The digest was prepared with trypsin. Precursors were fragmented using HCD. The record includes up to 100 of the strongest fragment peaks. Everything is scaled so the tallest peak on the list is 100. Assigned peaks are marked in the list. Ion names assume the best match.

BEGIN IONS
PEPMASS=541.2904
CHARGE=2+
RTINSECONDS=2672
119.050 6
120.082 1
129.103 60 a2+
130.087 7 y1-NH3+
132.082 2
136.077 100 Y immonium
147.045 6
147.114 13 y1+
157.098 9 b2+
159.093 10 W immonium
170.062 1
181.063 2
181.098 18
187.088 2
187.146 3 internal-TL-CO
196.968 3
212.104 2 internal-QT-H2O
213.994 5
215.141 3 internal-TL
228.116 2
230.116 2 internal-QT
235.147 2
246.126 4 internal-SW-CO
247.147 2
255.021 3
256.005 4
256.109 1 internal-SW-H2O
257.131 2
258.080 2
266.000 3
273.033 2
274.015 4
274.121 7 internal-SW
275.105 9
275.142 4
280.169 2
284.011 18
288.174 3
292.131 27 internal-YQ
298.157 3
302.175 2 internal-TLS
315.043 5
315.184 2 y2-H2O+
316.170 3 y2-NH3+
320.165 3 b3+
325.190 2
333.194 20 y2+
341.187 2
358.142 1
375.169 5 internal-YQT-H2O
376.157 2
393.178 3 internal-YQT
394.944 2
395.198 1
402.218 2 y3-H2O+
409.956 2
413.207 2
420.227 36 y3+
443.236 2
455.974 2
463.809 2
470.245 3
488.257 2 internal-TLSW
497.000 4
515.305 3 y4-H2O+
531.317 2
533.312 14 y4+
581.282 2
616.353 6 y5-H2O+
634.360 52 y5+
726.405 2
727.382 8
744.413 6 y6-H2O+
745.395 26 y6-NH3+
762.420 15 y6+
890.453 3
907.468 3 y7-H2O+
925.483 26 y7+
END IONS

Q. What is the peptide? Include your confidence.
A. GVYQTLSWK
Estimated confidence: very high
Also possible: n/a

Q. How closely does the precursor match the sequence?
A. theoretical_mz=541.2875; error=+5.4 ppm.

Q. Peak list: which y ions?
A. y1, y2, y3, y4, y5, y6 and y7.